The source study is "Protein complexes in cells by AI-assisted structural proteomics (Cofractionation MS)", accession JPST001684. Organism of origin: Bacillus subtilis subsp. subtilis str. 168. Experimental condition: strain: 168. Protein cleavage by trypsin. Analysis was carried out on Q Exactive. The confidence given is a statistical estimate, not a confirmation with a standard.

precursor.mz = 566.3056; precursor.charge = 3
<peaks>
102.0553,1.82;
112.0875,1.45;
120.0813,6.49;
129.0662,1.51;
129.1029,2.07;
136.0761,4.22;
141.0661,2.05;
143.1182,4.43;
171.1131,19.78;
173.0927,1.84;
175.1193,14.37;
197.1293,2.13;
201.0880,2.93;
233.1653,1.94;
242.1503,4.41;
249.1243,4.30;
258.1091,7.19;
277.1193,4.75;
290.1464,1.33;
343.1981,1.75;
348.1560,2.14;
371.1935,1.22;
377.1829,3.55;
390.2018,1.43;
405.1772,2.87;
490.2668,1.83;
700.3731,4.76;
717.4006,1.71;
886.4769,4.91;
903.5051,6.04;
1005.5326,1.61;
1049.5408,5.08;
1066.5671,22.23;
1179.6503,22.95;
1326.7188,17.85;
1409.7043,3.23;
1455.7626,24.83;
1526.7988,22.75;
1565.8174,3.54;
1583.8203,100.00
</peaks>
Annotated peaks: nothing assigned
Best hit: no peptide assigned